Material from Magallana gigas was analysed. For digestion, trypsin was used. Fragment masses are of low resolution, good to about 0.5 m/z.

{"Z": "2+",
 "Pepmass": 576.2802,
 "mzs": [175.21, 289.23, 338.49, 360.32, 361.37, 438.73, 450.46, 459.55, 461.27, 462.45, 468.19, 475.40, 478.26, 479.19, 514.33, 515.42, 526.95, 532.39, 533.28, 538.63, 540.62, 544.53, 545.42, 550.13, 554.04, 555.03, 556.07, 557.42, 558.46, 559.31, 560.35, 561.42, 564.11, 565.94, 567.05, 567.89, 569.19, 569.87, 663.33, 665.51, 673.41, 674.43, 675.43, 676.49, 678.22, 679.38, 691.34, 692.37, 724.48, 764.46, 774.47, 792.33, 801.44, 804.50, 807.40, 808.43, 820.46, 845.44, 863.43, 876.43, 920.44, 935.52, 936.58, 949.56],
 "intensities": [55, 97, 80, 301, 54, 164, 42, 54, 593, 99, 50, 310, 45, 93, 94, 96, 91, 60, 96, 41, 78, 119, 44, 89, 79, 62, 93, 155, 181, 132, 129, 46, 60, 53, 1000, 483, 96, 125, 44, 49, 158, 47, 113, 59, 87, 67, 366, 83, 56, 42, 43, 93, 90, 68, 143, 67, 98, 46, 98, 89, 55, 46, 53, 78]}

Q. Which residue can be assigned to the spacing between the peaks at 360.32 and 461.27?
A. The interval measures 100.95 and matches threonine (T), residue mass 101.05.

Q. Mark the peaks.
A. [(289.23, "y2"), (360.32, "y3"), (461.27, "y4"), (673.41, "y6"), (820.46, "y7"), (475.40, "y8++"), (479.19, "b4"), (691.34, "b6"), (792.33, "b7"), (863.43, "b8"), (557.42, "y5-NH3"), (774.47, "b7-H2O"), (845.44, "b8-H2O"), (663.33, "a6"), (764.46, "a7"), (567.05, "parent-H2O++"), (361.37, "y3 isotope"), (462.45, "y4 isotope"), (674.43, "y6 isotope"), (692.37, "b6 isotope")]

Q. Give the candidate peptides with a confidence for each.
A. AMEM[Oxidation]VLTANR [98%]

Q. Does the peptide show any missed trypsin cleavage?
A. No, none.

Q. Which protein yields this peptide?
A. Enoyl-CoA hydratase, mitochondrial (A0A8W8ICD2), residues 194 to 203.